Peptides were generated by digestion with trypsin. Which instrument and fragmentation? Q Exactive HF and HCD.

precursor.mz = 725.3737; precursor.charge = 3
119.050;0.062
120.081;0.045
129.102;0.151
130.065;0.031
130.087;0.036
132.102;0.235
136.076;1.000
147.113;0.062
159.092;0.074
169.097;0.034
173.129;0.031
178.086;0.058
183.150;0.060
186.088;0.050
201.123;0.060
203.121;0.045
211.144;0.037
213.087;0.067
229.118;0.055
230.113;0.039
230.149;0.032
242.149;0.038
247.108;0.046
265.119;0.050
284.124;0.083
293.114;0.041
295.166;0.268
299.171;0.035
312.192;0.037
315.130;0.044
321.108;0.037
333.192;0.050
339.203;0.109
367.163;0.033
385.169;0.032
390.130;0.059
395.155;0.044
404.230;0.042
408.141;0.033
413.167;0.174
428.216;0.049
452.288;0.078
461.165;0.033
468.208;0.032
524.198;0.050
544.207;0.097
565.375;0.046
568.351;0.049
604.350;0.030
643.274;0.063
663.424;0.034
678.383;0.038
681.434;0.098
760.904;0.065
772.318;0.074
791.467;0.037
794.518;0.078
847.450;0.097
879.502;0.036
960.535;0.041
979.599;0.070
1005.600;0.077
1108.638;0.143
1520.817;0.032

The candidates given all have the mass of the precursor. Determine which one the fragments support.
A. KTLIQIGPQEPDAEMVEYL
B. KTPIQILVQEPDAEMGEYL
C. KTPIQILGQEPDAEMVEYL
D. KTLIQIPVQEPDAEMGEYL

Candidate C, KTPIQILGQEPDAEMVEYL. b and y ion matches: 7 for A, 7 for B, 10 for C and 5 for D.

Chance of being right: 0.99
Ion assignments: {"132.102": "y1", "136.076": "imm. Y", "183.150": "int. PI-CO", "186.088": "int. GQ", "201.123": "int. VE-CO", "211.144": "int. PI", "213.087": "int. PD", "229.118": "int. VE", "230.149": "b2", "242.149": "int. IQ", "265.119": "int. EY-CO", "284.124": "int. PDA", "293.114": "int. EY", "295.166": "y2", "299.171": "int. LGQ", "312.192": "int. TPI", "315.130": "int. GQE", "339.203": "int. PIQ", "413.167": "int. EPDA", "428.216": "int. LGQE", "452.288": "int. PIQI", "544.207": "int. PDAEM", "565.375": "int. PIQIL", "568.351": "b5", "643.274": "int. PDAEMV", "663.424": "b6-H2O", "681.434": "b6", "760.904": "b14++", "794.518": "b7", "979.599": "b9", "1108.638": "b10", "1520.817": "b14"}